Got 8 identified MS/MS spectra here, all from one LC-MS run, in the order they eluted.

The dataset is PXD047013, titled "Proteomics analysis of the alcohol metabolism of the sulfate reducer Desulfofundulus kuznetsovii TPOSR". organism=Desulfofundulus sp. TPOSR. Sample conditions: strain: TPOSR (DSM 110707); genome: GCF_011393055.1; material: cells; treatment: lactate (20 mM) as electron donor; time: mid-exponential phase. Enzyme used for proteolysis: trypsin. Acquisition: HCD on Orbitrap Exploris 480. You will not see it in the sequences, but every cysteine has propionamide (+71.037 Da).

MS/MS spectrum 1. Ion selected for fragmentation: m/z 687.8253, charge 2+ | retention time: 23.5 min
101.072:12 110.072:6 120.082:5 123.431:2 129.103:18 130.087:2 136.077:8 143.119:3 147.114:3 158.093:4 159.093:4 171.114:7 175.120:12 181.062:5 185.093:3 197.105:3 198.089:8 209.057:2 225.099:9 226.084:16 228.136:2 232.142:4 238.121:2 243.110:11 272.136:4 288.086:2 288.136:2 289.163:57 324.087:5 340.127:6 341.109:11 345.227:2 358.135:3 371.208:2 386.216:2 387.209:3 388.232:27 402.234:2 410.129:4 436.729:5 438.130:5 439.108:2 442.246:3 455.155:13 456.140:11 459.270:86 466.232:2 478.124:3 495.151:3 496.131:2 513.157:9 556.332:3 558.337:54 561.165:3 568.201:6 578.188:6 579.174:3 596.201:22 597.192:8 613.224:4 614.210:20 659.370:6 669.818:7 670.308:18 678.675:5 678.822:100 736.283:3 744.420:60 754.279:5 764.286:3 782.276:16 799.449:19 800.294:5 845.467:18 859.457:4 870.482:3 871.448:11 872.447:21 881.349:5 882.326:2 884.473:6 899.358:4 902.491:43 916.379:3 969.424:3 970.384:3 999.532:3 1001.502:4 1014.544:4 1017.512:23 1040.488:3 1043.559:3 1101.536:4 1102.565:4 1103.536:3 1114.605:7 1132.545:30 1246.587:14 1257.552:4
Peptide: QNDDGTWVAVGGR
How sure: very strong, 99%
Mass error: +2.7 ppm
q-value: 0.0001
Measured neutral mass: 1373.636 Da
Explained peaks:
| m/z | ion |
|---|---|
| 678.822 | parent-H2O^2 |
| 459.270 | y(5) |
| 744.420 | y(7) |
| 289.163 | y(3) |
| 558.337 | y(6) |
| 902.491 | y(9) |
| 1132.545 | y(11) |
| 388.232 | y(4) |
| 1017.512 | y(10) |
| 614.210 | b(6)-NH3 |
| 845.467 | y(8) |
| 226.084 | b(2)-NH3 |
| 1246.587 | y(12) |
| 455.155 | b(4)-H2O |
| 101.072 | a(1) |
| 175.120 | y(1) |
| 243.110 | b(2) |
| 341.109 | b(3)-NH3 |
| 456.140 | b(4)-NH3 |
| 225.099 | b(2)-H2O |
| 513.157 | b(5)-NH3 |
| 171.114 | internal VA |
| 884.473 | y(9)-H2O |
| 340.127 | b(3)-H2O |
| 800.294 | b(7)-NH3 |
| 159.093 | imm. W |
| 899.358 | b(8)-NH3 |
| 232.142 | y(2) |
| 158.093 | y(1)-NH3 |
| 613.224 | b(6)-H2O |
| 272.136 | y(3)-NH3 |
| 143.119 | internal VA-CO |
| 442.246 | y(5)-NH3 |
| 358.135 | b(3) |
| 916.379 | b(8) |
| 228.136 | internal AVG |
| 371.208 | y(4)-NH3 |
| 288.086 | internal DDG |
| 288.136 | internal TW |

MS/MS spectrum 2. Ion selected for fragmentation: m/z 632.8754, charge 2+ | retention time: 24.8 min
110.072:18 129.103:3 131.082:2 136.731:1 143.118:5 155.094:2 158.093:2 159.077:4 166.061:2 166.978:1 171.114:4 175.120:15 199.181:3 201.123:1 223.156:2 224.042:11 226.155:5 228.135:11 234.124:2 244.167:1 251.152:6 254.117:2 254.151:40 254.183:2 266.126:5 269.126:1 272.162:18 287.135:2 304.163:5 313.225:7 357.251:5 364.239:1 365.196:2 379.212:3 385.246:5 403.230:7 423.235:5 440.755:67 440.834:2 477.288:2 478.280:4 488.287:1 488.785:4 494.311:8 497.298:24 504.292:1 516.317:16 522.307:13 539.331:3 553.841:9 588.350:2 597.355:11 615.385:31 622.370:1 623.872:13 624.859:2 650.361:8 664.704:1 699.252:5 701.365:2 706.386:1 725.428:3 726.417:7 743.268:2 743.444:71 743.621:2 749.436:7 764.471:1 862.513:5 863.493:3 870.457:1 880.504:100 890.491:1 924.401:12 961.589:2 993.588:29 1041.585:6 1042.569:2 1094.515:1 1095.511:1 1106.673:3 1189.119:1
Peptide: ASIIHQVLVER
How sure: very strong, 99%
Mass error: +5.0 ppm
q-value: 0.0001
Measured neutral mass: 1263.736 Da
Explained peaks:
| m/z | ion |
|---|---|
| 880.504 | y(7) |
| 743.444 | y(6) |
| 440.755 | y(7)^2 |
| 254.151 | b(3)-H2O |
| 615.385 | y(5) |
| 993.588 | y(8) |
| 497.298 | y(8)^2 |
| 110.072 | imm. H |
| 272.162 | b(3) |
| 516.317 | y(4) |
| 175.120 | y(1) |
| 522.307 | b(5) |
| 623.872 | parent-H2O^2 |
| 597.355 | y(10)^2 |
| 228.135 | internal QV |
| 553.841 | y(9)^2 |
| 650.361 | b(6) |
| 494.311 | a(5) |
| 749.436 | b(7) |
| 403.230 | y(3) |
| 726.417 | y(6)-NH3 |
| 251.152 | internal IH |
| 862.513 | b(8) |
| 385.246 | b(4) |
| 266.126 | internal HQ |
| 304.163 | y(2) |
| 357.251 | a(4) |
| 478.280 | internal IHQV |
| 488.785 | y(8)-NH3^2 |
| 159.077 | b(2) |
| 725.428 | y(6)-H2O |
| 1106.673 | y(9) |
| 379.212 | internal IHQ |
| 287.135 | y(2)-NH3 |
| 961.589 | b(9) |
| 365.196 | internal HQV |
| 131.082 | a(2) |
| 223.156 | internal IH-CO |
| 588.350 | y(10)-H2O^2 |
| 158.093 | y(1)-NH3 |
| 364.239 | internal IIH |
| 504.292 | b(5)-H2O |
| 622.370 | a(6) |
| 244.167 | a(3) |
| 488.287 | y(8)-H2O^2 |
| 201.123 | internal SI |

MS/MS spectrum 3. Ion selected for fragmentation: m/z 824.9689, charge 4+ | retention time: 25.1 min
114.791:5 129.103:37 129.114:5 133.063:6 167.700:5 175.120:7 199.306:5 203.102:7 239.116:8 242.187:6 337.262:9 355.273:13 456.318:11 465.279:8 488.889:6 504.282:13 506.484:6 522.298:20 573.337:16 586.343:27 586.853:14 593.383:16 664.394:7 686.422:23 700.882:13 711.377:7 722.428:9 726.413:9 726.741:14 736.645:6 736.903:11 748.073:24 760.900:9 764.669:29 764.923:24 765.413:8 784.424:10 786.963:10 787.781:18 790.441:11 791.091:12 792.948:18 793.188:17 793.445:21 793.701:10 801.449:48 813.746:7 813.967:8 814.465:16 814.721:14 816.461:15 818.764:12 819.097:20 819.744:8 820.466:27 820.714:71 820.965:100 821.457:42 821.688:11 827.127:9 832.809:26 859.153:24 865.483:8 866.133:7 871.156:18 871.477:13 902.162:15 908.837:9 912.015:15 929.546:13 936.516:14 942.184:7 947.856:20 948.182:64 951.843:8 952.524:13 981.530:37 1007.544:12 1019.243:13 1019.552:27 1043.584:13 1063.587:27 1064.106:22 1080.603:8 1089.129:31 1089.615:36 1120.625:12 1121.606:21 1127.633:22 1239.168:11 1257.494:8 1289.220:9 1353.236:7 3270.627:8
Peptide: KLITHEVDALPVVRPVEGGDKNKDLEVIGR
How sure: very strong, 99%
Mass error: +6.4 ppm
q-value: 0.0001
Measured neutral mass: 3295.846 Da
Explained peaks:
| m/z | ion |
|---|---|
| 820.965 | parent-NH3^4+i |
| 820.714 | parent-NH3^4 |
| 948.182 | y(26)^3+i |
| 801.449 | y(7) |
| 981.530 | y(27)^3 |
| 764.669 | y(28)^4 |
| 1063.587 | b(20)^2 |
| 820.466 | parent-H2O^4 |
| 586.343 | y(10)^2 |
| 832.809 | b(23)^3 |
| 859.153 | y(24)^3 |
| 764.923 | y(28)^4+i |
| 686.422 | y(6) |
| 1127.633 | b(21)^2 |
| 947.856 | y(26)^3 |
| 522.298 | y(9)^2 |
| 792.948 | y(29)^4 |
| 787.781 | y(22)^3 |
| 871.156 | b(24)^3 |
| 593.383 | b(5) |
| 573.337 | y(5) |
| 902.162 | y(25)^3 |
| 726.741 | y(20)^3+i |
| 936.516 | b(8) |
| 355.273 | b(3) |
| 700.882 | y(13)^2 |
| 504.282 | b(9)^2 |
| 929.546 | y(8) |
| 1043.584 | y(9) |
| 1007.544 | b(9) |
| 1120.625 | b(10) |
| 456.318 | b(4) |
| 784.424 | y(7)-NH3 |
| 722.428 | b(6) |
| 908.837 | b(25)^3 |
| 337.262 | b(3)-H2O |
| 726.413 | y(20)^3 |
| 1080.603 | y(20)-NH3^2 |
| 465.279 | y(8)^2 |
| 951.843 | b(26)^3 |
| 765.413 | y(14)^2 |
| 239.116 | internal TH |
| 175.120 | y(1) |
| 242.187 | b(2) |
| 129.114 | imm. R |

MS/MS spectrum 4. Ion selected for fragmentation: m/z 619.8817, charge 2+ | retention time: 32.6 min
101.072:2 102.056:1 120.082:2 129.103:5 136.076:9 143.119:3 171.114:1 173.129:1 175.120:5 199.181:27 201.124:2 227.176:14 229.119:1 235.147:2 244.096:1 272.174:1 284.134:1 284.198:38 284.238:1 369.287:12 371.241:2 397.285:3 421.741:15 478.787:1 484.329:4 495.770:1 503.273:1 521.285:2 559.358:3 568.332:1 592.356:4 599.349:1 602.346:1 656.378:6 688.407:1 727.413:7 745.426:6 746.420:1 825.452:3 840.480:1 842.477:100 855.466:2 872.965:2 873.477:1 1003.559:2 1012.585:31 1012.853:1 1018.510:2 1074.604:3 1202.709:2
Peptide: LIGLPGETVALR
How sure: very strong, 99%
Mass error: +7.6 ppm
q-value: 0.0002
Measured neutral mass: 1237.749 Da
Explained peaks:
| m/z | ion |
|---|---|
| 842.477 | y(8) |
| 284.198 | b(3) |
| 1012.585 | y(10) |
| 199.181 | a(2) |
| 421.741 | y(8)^2 |
| 227.176 | b(2) |
| 369.287 | a(4) |
| 727.413 | y(7)-H2O |
| 745.426 | y(7) |
| 175.120 | y(1) |
| 559.358 | y(5) |
| 825.452 | y(8)-NH3 |
| 143.119 | internal IG-CO |
| 397.285 | b(4) |
| 201.124 | internal TV |
| 173.129 | internal TV-CO |
| 171.114 | internal IG |
| 688.407 | y(6) |
| 102.056 | imm. E |
Another precursor seems to contribute: IDQEAVKAYIAGDIVPR/3 at m/z 620.01, with b(2) 229.119, y(2) 272.174, y(3) 371.241, y(4) 484.329, y(6) 656.378, b(8) 855.466, y(9) 1003.559, y(10) 1074.604

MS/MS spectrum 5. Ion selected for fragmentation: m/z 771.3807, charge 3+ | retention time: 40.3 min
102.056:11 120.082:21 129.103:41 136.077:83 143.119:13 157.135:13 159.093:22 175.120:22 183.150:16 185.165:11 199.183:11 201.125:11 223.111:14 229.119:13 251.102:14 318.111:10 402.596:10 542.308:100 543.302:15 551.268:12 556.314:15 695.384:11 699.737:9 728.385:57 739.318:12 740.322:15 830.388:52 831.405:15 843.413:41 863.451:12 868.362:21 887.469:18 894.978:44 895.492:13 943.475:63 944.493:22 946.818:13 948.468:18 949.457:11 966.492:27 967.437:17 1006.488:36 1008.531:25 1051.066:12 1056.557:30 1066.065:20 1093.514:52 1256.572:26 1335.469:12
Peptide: GLSKDAEEILYSYDWPGNVR
How sure: strong, 90%
Mass error: +3.5 ppm
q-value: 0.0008
Measured neutral mass: 2311.120 Da
Explained peaks:
| m/z | ion |
|---|---|
| 542.308 | y(5) |
| 136.077 | imm. Y |
| 943.475 | b(9) |
| 728.385 | y(6) |
| 830.388 | b(8) |
| 1093.514 | y(9) |
| 843.413 | y(7) |
| 1006.488 | y(8) |
| 1056.557 | b(10) |
| 1256.572 | y(10) |
| 175.120 | y(1) |
| 159.093 | imm. W |
| 223.111 | internal YS-CO |
| 251.102 | internal YS |
| 143.119 | a(2) |
| 102.056 | imm. E |
| 201.125 | internal LS |

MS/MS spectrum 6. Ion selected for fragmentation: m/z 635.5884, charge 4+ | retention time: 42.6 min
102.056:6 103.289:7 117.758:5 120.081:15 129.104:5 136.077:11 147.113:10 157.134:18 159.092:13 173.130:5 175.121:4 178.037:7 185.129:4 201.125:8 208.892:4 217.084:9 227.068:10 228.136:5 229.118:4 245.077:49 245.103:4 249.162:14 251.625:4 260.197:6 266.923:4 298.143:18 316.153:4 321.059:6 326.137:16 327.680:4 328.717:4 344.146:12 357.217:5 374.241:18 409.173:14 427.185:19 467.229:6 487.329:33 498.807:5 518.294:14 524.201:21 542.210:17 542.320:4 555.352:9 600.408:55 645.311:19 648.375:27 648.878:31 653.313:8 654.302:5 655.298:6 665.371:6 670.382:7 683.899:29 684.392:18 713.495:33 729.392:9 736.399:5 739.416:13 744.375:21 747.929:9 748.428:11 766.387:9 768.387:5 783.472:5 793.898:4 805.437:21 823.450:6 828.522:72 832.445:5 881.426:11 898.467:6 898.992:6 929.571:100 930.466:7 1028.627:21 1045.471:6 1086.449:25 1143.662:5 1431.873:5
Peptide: ERVMEVWDQAGEIVENLPIRR
How sure: strong, 90%
Mass error: +9.1 ppm
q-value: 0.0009
Measured neutral mass: 2538.324 Da
Explained peaks:
| m/z | ion |
|---|---|
| 648.878 | y(11)^2+i |
| 683.899 | y(12)^2 |
| 648.375 | y(11)^2 |
| 805.437 | y(14)^2 |
| 744.375 | b(6) |
| 645.311 | b(5) |
| 159.092 | imm. W |
| 739.416 | y(13)-NH3^2 |
| 748.428 | y(13)^2+i |
| 747.929 | y(13)^2 |
| 555.352 | y(9)^2 |
| 930.466 | b(7) |
| 898.467 | y(15)^2 |
| 102.056 | a(1) |
| 1045.471 | b(8) |
| 498.807 | y(8)^2 |
| 175.121 | y(1) |

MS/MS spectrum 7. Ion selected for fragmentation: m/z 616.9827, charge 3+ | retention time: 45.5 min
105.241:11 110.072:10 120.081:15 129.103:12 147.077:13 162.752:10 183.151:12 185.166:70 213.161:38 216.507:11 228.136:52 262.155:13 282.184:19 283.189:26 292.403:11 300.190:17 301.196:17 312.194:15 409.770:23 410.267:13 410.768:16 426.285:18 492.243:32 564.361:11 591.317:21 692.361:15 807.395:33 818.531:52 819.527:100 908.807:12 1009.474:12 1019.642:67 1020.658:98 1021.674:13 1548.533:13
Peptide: LNIPLMSAAMDTVTESR
How sure: strong, 90%
Mass error: +7.6 ppm
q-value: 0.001
Measured neutral mass: 1847.926 Da
Explained peaks:
| m/z | ion |
|---|---|
| 228.136 | b(2) |
| 807.395 | y(7) |
| 492.243 | y(4) |
| 591.317 | y(5) |
| 692.361 | y(6) |
| 262.155 | y(2) |
| 1009.474 | y(9) |

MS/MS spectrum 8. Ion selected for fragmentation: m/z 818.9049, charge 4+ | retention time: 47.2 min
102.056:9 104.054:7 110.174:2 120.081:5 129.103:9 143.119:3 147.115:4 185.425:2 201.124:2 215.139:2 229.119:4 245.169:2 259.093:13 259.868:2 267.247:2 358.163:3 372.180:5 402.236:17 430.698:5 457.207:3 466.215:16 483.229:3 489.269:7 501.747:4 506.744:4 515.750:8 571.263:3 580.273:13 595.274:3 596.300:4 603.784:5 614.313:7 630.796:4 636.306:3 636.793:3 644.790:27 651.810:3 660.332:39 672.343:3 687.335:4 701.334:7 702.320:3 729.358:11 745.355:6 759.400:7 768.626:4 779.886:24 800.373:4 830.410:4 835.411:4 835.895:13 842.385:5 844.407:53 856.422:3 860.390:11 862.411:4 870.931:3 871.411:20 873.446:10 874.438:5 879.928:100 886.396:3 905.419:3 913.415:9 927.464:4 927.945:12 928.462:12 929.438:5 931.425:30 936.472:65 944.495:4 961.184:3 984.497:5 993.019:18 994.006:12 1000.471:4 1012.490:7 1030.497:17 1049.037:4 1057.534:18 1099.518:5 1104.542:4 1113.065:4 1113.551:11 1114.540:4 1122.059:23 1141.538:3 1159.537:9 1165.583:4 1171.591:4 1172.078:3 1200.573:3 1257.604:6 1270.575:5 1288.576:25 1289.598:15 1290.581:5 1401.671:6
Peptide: EAKGDLMDAVEEILAETNRENANVGNSPSAK
How sure: very strong, 99%
Mass error: +8.5 ppm
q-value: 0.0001
Measured neutral mass: 3271.590 Da
Explained peaks:
| m/z | ion |
|---|---|
| 879.928 | y(17)^2 |
| 936.472 | y(18)^2 |
| 844.407 | y(16)^2 |
| 660.332 | y(7) |
| 931.425 | b(9) |
| 644.790 | b(12)^2 |
| 1288.576 | b(12) |
| 779.886 | y(15)^2 |
| 1122.059 | y(21)^2 |
| 871.411 | y(17)-NH3^2 |
| 1057.534 | y(20)^2 |
| 993.019 | y(19)^2 |
| 1030.497 | b(10) |
| 402.236 | y(4) |
| 466.215 | b(9)^2 |
| 835.895 | y(16)-NH3^2 |
| 580.273 | b(11)^2 |
| 259.093 | internal EE |
| 927.945 | y(18)-NH3^2 |
| 860.390 | b(8) |
| 729.358 | y(14)^2 |
| 1113.551 | y(21)-NH3^2 |
| 873.446 | y(9) |
| 1159.537 | b(11) |
| 129.103 | y(1)-H2O |
| 102.056 | a(1) |
| 913.415 | b(9)-H2O |
| 515.750 | b(10)^2 |
| 104.054 | imm. M |
| 759.400 | y(8) |
| 614.313 | b(6) |
| 1012.490 | b(10)-H2O |
| 701.334 | b(13)^2 |
| 489.269 | y(5) |
| 745.355 | b(7) |
| 1401.671 | b(13) |
| 1257.604 | b(23)^2 |
| 1270.575 | b(12)-H2O |
| 430.698 | b(8)^2 |
| 1099.518 | b(20)-NH3^2 |
| 372.180 | internal EEI |
| 984.497 | y(19)-NH3^2 |
| 842.385 | b(8)-H2O |
| 835.411 | y(16)-H2O^2 |
| 944.495 | y(10) |
| 596.300 | b(6)-H2O |
| 1049.037 | y(20)-NH3^2 |
| 229.119 | internal DL |
| 147.115 | y(1) |
| 1171.591 | y(22)^2 |
| 1113.065 | y(21)-H2O^2 |
| 927.464 | y(10)-NH3 |
| 506.744 | b(10)-H2O^2 |
| 358.163 | internal VEE |
| 1141.538 | b(11)-H2O |
| 1200.573 | b(22)^2 |
| 870.931 | y(17)-H2O^2 |
| 457.207 | b(9)-H2O^2 |
| 856.422 | y(9)-NH3 |
| 571.263 | b(11)-H2O^2 |
| 483.229 | b(5)-H2O |
| 672.343 | y(13)^2 |
| 201.124 | y(2)-NH3 |